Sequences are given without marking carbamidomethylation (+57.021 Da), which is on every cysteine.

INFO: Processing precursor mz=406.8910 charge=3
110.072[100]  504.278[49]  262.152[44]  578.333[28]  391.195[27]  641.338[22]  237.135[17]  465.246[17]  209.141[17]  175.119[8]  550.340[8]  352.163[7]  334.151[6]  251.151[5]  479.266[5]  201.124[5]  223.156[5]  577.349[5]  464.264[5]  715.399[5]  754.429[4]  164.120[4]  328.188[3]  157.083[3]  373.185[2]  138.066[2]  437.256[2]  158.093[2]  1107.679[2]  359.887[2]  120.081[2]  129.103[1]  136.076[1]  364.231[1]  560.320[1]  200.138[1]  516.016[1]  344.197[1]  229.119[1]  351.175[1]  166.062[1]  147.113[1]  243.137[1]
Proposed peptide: HVN[+0.9840]LLHIESR 99%
Elemental formula: C53H87N17O16 | Calculated monoisotopic mass: 1217.6517 Da | Precursor mass error: -0.4 ppm | Protein match: Tryptophan 5-hydroxylase 1 (TPH1, P17752) | Position in protein: 42-51 | Protein's organism: Homo sapiens | Stretches of unproven order: H1-V2
Peak identities: 110.072 is imm. H | 158.093 is y(1)-NH3 | 175.119 is y(1) | 201.124 is int(N[+0.9840]L-CO) | 209.141 is a(2) | 223.156 is int(LH-CO) | 229.119 is int(N[+0.9840]L) | 237.135 is b(2) | 243.137 is int(IE) | 251.151 is int(LH) | 262.152 is y(2) | 328.188 is int(VN[+0.9840]L) | 334.151 is b(3)-H2O | 352.163 is b(3) | 373.185 is y(3)-H2O | 391.195 is y(3) | 465.246 is b(4) | 479.266 is b(8)++ | 504.278 is y(4) | 550.340 is a(5) | 560.320 is b(5)-H2O | 578.333 is b(5) | 641.338 is y(5) | 754.429 is y(6)

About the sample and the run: Organism of origin: Homo sapiens. Enzyme used for proteolysis: trypsin. The peptide ions were fragmented by HCD.